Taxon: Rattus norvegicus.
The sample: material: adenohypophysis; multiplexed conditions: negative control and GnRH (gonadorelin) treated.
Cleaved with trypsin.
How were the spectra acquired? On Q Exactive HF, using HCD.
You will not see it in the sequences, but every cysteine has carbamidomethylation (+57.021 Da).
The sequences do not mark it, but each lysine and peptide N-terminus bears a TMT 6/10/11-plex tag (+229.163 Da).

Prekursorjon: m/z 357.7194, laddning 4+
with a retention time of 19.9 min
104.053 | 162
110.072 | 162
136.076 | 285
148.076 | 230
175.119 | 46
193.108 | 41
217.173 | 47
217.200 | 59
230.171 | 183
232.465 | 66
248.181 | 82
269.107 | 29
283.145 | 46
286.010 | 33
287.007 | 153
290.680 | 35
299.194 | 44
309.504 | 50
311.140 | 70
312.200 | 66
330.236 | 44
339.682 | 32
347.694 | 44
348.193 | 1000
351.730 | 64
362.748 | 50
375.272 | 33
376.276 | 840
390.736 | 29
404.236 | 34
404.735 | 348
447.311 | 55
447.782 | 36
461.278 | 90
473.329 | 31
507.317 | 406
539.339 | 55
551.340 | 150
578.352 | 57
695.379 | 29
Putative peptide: RGHDLIMK
Match probability: 95%
PTMs: only the fixed ones; Calculated mass: 1426.8484 Da; Mass error: +0.0 ppm; Intensity explained: 63%; Backbone bonds with an ion: 5 of 7; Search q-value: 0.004; Species: Rattus norvegicus; Order not shown by the fragments: R1-H3
Ions assigned: 348.193 is b4^2+, 376.276 is y1, 507.317 is y2, 404.735 is b5^2+, 230.171 is cleaved tag, 110.072 is imm. H, 104.053 is imm. M, 461.278 is b6^2+, 232.465 is b4^3+, 290.680 is b3^2+, 339.682 is b4-NH3^2+, 695.379 is b4